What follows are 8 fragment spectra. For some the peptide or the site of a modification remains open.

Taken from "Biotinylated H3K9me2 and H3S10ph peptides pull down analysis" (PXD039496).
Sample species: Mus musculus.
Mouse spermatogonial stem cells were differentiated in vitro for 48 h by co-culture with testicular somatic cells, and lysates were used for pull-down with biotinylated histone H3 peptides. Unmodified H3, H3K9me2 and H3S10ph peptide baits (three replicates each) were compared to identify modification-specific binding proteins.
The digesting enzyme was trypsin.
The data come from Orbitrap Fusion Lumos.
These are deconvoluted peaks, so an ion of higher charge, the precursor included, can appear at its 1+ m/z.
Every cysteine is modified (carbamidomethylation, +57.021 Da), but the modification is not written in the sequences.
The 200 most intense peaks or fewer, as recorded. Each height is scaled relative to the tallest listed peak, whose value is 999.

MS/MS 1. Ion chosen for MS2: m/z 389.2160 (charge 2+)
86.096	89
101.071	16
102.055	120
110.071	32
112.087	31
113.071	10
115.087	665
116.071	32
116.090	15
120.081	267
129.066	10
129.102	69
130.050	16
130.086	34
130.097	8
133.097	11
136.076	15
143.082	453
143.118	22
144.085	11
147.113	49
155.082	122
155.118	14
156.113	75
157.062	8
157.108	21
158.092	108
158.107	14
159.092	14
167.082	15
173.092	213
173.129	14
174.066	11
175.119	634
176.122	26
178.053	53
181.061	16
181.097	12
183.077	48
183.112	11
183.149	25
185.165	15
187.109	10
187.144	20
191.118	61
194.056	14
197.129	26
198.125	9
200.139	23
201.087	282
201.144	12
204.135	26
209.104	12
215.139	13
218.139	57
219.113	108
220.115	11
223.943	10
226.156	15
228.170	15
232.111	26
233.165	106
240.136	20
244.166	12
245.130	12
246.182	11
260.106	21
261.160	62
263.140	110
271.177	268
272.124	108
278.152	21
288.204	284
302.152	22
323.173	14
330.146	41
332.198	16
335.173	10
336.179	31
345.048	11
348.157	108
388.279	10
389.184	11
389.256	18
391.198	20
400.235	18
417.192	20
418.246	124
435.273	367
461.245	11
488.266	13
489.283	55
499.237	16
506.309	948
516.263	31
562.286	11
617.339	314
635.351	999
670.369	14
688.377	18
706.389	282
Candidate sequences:
1. AAEAFLR | 0.95
Calculated mass: 776.4181 Da
Species: Mus musculus
Neutral mass: 776.417 Da
Ion assignments: 175.119: y1, 288.204: y2, 435.273: y3, 506.309: y4, 635.351: y5, 706.389: y6, 143.082: b2, 272.124: b3, 157.108: y1-18, 158.092: y1-17, 271.177: y2-17, 418.246: y3-17, 489.283: y4-17, 617.339: y5-18, 688.377: y6-18, 115.087: a2, 173.092: int. AE-28, 183.077: int. AE-18, 191.118: int. AF-28, 201.087: int. AE, 219.113: int. AF, 233.165: int. FL-28, 261.160: int. FL, 330.146: int. EAF-18, 332.198: int. AFL, 348.157: int. EAF, 86.096: imm(L/I), 102.055: imm(E), 112.087: imm(R-17), 120.081: imm(F), 116.090: a2 isotope, 144.085: b2 isotope, 176.122: y1 isotope, 220.115: int. AF isotope

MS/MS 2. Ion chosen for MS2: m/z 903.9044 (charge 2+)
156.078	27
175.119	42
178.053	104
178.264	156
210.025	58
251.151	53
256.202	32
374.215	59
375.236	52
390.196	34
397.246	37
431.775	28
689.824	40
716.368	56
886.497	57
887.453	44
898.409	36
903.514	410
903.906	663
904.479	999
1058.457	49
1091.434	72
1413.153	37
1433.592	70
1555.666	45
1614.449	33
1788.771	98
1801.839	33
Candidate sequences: unassigned
Neutral mass: 1805.794 Da

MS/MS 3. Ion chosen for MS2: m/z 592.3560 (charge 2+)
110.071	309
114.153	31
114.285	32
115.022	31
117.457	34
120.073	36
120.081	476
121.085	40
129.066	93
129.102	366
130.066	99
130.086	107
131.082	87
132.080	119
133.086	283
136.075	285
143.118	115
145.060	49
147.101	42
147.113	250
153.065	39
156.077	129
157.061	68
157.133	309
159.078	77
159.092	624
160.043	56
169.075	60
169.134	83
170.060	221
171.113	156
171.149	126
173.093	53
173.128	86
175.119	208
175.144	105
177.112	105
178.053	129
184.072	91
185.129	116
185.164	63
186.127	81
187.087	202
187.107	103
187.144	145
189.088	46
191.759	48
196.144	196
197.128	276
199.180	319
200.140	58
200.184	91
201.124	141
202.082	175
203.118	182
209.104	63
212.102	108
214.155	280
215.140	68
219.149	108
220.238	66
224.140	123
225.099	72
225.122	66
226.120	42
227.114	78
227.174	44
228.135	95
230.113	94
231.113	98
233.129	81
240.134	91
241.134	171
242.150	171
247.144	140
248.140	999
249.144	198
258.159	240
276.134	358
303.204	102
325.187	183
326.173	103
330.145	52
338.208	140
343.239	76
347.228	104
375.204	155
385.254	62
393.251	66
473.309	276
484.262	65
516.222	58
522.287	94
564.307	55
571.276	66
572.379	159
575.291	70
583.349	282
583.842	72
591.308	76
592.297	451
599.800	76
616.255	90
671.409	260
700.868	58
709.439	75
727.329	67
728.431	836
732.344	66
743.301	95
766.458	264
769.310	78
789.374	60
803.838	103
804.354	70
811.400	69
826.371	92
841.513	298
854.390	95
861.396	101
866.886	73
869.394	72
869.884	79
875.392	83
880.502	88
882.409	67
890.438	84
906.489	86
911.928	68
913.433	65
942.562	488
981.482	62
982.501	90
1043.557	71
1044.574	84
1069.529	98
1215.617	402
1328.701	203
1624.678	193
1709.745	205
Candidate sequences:
1. LGATLELTPLR | 0.80
2. anything else | 0.20
Neutral mass: 1182.697 Da
Ion assignments: 175.119: y1, 385.254: y3, 728.431: y6, 841.513: y7, 942.562: y8, 171.113: b2, 242.150: b3, 224.140: b3-18, 325.187: b4-18, 143.118: a2, 214.155: a3, 583.349: precursor-18^2+, 583.842: precursor-17^2+

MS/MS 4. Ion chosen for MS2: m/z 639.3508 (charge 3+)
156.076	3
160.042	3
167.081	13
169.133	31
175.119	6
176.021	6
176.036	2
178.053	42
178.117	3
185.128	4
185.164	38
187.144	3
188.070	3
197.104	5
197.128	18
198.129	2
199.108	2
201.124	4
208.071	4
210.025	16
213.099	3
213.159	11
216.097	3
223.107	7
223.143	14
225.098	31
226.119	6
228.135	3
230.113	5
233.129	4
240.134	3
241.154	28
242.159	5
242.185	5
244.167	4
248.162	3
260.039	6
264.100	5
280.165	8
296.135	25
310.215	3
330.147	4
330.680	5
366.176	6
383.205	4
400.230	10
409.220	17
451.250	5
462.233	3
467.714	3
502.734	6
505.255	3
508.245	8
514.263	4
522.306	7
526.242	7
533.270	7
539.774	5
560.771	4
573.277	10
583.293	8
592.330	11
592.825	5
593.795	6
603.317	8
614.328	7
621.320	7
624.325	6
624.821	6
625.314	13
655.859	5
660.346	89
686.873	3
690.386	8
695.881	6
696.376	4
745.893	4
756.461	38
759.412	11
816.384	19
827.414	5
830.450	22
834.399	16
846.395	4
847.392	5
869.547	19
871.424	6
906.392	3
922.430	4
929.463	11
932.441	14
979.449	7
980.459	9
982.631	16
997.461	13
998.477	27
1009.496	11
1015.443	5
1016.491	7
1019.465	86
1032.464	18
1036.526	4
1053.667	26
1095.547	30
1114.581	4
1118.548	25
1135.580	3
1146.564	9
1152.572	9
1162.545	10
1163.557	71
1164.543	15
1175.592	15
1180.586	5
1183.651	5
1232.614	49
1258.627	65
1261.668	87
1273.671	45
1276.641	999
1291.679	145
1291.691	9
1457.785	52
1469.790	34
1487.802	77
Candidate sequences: no confident match
Neutral mass: 1915.031 Da

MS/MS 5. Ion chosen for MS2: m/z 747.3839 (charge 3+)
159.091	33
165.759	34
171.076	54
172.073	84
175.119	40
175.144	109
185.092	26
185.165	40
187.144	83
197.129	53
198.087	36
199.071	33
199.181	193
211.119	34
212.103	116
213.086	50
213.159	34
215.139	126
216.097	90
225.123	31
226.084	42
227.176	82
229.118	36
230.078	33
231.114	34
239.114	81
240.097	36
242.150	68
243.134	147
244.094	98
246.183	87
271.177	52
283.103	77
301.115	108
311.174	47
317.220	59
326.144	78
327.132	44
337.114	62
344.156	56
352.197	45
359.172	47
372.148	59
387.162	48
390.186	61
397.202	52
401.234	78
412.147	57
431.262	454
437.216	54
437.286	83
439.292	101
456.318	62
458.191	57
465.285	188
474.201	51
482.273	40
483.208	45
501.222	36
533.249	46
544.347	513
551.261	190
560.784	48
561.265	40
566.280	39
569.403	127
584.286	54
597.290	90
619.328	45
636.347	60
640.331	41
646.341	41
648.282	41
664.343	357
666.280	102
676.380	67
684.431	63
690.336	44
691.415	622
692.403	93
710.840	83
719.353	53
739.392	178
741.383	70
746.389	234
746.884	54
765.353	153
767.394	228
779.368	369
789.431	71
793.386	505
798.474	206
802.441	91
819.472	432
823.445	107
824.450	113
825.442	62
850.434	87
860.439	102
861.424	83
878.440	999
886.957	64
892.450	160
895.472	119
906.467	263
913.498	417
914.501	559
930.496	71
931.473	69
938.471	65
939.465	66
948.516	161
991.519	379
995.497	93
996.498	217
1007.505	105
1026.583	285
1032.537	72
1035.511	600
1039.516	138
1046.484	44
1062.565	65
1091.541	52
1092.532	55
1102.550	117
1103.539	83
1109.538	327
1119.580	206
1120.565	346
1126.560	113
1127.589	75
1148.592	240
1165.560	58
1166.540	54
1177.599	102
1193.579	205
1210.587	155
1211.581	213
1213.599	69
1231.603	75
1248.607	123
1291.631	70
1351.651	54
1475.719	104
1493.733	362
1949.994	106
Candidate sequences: no reliable match
Neutral mass: 2239.130 Da

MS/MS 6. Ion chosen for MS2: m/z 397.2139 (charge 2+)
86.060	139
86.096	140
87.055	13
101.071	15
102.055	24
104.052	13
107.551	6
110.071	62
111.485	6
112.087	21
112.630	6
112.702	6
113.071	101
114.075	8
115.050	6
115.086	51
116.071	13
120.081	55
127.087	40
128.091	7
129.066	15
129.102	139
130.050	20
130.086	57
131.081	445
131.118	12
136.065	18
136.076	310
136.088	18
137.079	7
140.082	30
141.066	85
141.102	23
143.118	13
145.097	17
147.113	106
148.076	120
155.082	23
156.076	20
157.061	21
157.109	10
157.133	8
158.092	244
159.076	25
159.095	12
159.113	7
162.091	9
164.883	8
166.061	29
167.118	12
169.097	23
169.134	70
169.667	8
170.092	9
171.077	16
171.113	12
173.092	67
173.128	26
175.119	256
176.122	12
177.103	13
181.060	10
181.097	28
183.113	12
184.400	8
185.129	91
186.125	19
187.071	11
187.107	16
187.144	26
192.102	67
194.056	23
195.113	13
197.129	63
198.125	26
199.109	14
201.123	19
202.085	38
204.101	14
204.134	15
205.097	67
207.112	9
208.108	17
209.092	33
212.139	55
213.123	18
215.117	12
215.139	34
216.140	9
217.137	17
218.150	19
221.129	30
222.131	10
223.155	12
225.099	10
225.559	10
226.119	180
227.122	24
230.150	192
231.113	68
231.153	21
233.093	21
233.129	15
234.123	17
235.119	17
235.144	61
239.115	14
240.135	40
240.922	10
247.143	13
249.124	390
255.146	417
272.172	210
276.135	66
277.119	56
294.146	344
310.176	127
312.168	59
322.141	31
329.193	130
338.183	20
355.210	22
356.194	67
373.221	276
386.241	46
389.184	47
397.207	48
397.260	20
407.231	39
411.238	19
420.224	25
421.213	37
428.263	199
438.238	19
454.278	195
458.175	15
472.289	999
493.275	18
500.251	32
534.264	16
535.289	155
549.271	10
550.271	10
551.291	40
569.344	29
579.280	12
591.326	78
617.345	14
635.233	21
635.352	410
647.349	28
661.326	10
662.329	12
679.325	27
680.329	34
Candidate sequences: none found
Neutral mass: 792.413 Da

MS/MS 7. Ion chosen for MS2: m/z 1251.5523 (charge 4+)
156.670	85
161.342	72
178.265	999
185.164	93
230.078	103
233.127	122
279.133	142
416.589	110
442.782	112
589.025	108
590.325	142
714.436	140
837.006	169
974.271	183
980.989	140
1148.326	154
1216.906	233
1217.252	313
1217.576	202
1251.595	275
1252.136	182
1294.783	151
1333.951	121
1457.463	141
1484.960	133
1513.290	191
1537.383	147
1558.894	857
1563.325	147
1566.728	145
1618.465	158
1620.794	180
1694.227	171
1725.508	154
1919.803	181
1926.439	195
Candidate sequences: unassigned
Neutral mass: 5002.180 Da

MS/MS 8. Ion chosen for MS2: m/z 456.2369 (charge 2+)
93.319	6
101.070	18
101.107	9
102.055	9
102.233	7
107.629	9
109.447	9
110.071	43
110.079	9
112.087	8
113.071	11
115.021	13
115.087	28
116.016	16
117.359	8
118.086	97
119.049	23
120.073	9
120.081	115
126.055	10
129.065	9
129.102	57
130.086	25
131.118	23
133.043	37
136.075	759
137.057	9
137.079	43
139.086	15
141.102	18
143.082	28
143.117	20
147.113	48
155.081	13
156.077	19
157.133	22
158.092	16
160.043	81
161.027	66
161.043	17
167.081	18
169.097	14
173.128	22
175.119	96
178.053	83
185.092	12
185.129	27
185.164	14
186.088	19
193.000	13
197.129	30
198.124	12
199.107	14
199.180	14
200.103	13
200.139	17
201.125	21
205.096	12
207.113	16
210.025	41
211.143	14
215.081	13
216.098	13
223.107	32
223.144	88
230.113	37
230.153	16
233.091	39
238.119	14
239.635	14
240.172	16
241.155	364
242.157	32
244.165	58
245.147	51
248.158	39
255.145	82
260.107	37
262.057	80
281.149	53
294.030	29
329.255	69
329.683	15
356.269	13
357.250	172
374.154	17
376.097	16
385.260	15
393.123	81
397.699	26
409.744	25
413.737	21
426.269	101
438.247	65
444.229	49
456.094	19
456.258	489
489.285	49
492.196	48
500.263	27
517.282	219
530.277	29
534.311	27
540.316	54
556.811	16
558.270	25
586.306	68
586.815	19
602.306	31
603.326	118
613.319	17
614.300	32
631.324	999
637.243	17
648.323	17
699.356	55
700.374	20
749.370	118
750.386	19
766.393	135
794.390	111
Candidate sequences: unassigned
Neutral mass: 910.459 Da